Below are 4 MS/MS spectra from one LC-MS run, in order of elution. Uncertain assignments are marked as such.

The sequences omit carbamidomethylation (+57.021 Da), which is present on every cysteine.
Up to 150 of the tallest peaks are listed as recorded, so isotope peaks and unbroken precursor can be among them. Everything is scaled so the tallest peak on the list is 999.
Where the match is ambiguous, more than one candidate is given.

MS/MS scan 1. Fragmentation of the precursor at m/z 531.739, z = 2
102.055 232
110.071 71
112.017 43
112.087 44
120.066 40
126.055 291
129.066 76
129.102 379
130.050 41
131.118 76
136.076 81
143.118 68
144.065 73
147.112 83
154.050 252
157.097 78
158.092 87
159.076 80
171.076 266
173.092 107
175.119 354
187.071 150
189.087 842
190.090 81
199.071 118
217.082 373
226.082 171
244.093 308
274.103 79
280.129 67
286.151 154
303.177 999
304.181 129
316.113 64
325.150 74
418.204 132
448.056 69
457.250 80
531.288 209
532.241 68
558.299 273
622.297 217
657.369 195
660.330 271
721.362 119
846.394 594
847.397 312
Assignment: SEGEELDQR
How sure: good, 95%
Calculated mass: 1061.4625 Da
Taxon: Synechococcus elongatus
Order not fixed by the main ion series: S1-E2, E5-L6
Labelled peaks: 175.119 is y1, 303.177 is y2, 418.204 is y3, 660.330 is y5, 846.394 is y7, 217.082 is b2, 274.103 is b3, 158.092 is y1-NH3, 286.151 is y2-NH3, 199.071 is b2-H2O, 189.087 is a2, 159.076 is internal-EG-CO, 187.071 is internal-EG, 244.093 is internal-DQ, 316.113 is internal-EGE, 102.055 is imm E, 112.087 is imm R-NH3, 190.090 is a2 isotope, 304.181 is y2 isotope, 847.397 is y7 isotope

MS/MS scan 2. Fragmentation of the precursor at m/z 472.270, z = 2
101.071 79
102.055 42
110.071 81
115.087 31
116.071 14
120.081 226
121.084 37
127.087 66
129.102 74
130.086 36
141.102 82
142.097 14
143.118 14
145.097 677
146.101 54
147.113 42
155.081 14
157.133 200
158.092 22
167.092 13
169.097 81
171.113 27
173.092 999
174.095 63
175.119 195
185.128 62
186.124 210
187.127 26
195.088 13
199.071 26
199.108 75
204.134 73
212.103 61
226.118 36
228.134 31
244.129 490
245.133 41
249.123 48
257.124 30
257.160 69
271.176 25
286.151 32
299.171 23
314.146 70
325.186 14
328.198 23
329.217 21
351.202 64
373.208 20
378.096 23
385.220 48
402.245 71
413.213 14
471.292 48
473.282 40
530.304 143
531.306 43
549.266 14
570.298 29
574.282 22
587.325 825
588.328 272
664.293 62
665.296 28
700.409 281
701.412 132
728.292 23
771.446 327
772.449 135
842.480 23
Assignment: unknown

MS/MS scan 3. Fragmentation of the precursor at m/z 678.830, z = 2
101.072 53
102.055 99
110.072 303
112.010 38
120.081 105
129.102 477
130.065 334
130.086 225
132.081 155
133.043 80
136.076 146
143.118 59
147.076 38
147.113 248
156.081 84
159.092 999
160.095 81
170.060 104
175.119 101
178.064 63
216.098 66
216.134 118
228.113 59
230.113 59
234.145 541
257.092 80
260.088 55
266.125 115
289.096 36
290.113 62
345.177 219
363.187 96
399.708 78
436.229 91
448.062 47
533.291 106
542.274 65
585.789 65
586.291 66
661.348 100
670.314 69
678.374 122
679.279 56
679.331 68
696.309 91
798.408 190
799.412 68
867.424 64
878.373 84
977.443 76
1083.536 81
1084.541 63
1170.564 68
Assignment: WSDGLHQAVESK
How sure: firm, 99%
Calculated mass: 1355.6470 Da
Taxon: Synechococcus elongatus
Order not fixed by the main ion series: D3-L5, A8-V9
Labelled peaks: 147.113 is y1, 234.145 is y2, 363.187 is y3, 533.291 is y5, 661.348 is y6, 798.408 is y7, 399.708 is y7++, 1083.536 is y10, 542.274 is y10++, 1170.564 is y11, 585.789 is y11++, 696.309 is b6, 129.102 is y1-H2O, 130.086 is y1-NH3, 216.134 is y2-H2O, 345.177 is y3-H2O, 878.373 is b8-NH3, 977.443 is b9-NH3, 670.314 is prec-NH3++, 260.088 is internal-SDG, 266.125 is internal-HQ, 436.229 is internal-GLHQ, 101.072 is imm Q, 102.055 is imm E, 110.072 is imm H, 159.092 is imm W, 160.095 is imm W isotope, 586.291 is y11++ isotope, 799.412 is y7 isotope, 1084.541 is y10 isotope

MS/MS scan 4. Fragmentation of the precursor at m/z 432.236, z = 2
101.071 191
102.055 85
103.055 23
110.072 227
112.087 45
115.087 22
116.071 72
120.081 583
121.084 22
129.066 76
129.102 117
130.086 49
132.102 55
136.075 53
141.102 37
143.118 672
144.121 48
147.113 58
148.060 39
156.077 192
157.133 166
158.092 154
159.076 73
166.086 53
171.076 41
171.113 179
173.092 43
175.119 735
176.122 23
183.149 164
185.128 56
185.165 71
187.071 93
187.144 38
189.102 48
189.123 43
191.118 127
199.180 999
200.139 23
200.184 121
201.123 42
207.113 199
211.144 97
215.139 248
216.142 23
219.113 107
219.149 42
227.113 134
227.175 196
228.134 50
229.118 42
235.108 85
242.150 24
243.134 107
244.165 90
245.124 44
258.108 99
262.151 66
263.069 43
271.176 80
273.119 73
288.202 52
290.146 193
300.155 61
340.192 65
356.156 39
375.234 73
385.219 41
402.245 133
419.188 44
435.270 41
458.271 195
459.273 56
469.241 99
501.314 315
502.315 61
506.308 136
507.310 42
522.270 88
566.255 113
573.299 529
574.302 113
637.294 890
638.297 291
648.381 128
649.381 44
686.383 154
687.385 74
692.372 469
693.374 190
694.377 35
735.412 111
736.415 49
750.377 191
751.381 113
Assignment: LLDM(+15.99)LSR
How sure: good, 95%
Calculated mass: 862.4582 Da
Taxon: Synechococcus elongatus
Order not fixed by the main ion series: none
Labelled peaks: 175.119 is y1, 262.151 is y2, 375.234 is y3, 522.270 is y4, 637.294 is y5, 750.377 is y6, 227.175 is b2, 158.092 is y1-NH3, 245.124 is y2-NH3, 458.271 is y4-CH4SO, 573.299 is y5-CH4SO, 686.383 is y6-CH4SO, 199.180 is a2, 112.087 is imm R-NH3, 176.122 is y1 isotope, 200.184 is a2 isotope, 459.273 is y4-CH4SO isotope, 574.302 is y5-CH4SO isotope, 638.297 is y5 isotope, 687.385 is y6-CH4SO isotope, 751.381 is y6 isotope

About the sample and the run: The material is from Synechococcus elongatus PCC 7942 = FACHB-805. The study examines how thylakoid membranes and photosynthetic complexes are formed in the cyanobacterium Synechococcus elongatus PCC 7942. Thylakoid biogenesis was modulated by light: cultures were grown 14 days under growth light or high light, then the high-light culture was moved to low light for 5 days. Thylakoid membrane proteomes were compared across these stages by label-free quantification. Recorded for this sample: strain: PCC 7942; material: isolated thylakoid membranes; genotype: wild type; medium: BG11; treatment: growth light (40 µmol photons m-2 s-1); time: 14 days. Proteolysis was carried out with trypsin. Instrument | Q Exactive.